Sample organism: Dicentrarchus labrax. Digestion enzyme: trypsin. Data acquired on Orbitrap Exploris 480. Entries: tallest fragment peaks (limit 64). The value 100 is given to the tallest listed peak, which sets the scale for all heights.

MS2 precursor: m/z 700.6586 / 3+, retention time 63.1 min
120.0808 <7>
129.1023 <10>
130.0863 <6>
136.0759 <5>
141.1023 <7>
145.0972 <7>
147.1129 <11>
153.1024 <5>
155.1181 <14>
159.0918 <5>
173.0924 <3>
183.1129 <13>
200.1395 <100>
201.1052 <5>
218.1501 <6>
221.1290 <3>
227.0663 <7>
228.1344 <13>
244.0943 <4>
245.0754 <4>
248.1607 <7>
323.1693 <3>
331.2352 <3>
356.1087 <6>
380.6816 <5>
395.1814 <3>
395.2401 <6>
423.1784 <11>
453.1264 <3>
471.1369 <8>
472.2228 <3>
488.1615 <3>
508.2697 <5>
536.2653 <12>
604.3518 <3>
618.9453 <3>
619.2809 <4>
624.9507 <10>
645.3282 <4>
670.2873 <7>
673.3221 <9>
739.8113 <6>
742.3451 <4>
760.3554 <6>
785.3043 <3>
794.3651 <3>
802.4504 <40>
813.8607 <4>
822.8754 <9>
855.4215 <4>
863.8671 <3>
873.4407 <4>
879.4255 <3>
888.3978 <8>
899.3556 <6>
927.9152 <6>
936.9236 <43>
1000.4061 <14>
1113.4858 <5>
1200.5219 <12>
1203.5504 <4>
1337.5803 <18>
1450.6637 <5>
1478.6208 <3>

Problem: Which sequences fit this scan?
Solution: NIPMGHIHSITNDC(cam)DFTK
P(correct): 0.99
Runners-up: none close

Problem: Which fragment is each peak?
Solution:
120.0808: F immonium
129.1023: y(1)-H2O+
130.0863: y(1)-NH3+
147.1129: y(1)+
200.1395: a(2)+
228.1344: b(2)+
248.1607: y(2)+
423.1784: PMGH internal
536.2653: PMGHI internal
624.9507: y(16)+++
670.2873: y(5)+
673.3221: PMGHIH internal
794.3651: y(13)++
822.8754: y(14)++
888.3978: y(15)++
899.3556: y(7)+
927.9152: y(16)-H2O++
936.9236: y(16)++
1000.4061: y(8)+
1113.4858: y(9)+
1200.5219: y(10)+
1337.5803: y(11)+
1450.6637: y(12)+